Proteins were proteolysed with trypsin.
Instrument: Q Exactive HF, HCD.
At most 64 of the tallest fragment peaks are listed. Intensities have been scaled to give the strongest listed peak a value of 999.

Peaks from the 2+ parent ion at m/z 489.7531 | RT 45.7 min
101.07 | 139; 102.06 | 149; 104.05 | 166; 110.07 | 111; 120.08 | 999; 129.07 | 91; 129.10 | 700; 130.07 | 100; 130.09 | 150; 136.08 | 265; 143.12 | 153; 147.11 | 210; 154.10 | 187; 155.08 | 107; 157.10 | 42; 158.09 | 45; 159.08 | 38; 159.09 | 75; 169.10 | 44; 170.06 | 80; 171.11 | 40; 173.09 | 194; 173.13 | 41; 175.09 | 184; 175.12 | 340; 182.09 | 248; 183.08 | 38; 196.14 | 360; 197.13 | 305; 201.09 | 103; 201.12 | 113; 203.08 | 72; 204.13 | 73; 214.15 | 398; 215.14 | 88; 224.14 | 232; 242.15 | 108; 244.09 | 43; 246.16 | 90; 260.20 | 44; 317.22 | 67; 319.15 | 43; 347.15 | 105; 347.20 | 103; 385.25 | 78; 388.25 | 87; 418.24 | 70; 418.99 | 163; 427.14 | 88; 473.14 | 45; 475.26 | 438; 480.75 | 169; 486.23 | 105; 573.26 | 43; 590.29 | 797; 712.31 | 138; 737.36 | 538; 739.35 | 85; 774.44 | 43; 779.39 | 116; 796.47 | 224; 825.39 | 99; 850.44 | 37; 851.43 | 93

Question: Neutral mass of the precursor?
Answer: Take the m/z, subtract 1.00728, multiply what remains by 2, and you get 977.492 Da.

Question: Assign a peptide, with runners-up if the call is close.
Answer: QLFN(+0.98)GAATR
ID confidence: confident, 99%
Competing matches: none in contention

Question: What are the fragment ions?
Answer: 120.08: immonium F | 590.29: y6 | 737.36: y7 | 475.26: y5 | 214.15: a2 | 175.12: y1 | 224.14: b2-H2O | 173.09: internal AT | 480.75: prec-H2O++ | 101.07: a1 | 242.15: b2 | 155.08: internal AT-H2O | 486.23: b4-H2O | 347.20: y3 | 129.07: internal GA | 418.24: y4 | 158.09: y1-NH3 | 244.09: internal N(+0.98)GA | 573.26: y6-NH3 | 850.44: y8

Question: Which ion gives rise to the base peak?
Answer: m/z 120.08 = immonium F; the immonium ion of phenylalanine.

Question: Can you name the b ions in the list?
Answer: b2.

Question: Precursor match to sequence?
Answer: A theoretical m/z of 489.7538 puts the error at -1.4 ppm.

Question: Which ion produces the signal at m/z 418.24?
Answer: At m/z 418.24: y4, corresponding to the last 4 residues (AATR), charge 1+.